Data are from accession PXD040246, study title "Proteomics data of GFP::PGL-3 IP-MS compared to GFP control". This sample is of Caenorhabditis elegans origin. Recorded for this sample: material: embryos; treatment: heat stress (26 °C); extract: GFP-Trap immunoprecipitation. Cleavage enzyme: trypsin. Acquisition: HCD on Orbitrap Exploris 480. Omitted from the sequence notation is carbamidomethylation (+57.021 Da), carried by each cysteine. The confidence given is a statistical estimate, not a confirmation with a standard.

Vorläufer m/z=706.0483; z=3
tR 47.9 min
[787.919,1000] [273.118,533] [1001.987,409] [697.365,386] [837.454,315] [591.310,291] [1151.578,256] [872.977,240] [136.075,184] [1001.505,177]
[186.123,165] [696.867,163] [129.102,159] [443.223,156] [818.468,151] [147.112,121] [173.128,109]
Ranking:
#1 TGNVAVPLNVGKIEEFDVSK (highly likely, 90%)
PTMs: none | Calculated monoisotopic mass: 2115.1212 Da | Precursor mass error: +0.9 ppm | Matched intensity: 61% | Bonds covered: 6 of 19 | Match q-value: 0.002 | Protein: DNA primase small subunit (pri-1, P34471) | Position in protein: 336-355 | Residues the ladder does not order: T1-N3, P7-V10, G11-S19
Fragment matches:
* 129.10 = y1-H2O
* 147.11 = y1
* 186.12 = int. GK
* 273.12 = b3
* 443.22 = b5
* 787.92 = y14²⁺
* 837.45 = y15²⁺
* 872.98 = y16²⁺
* 1151.58 = y10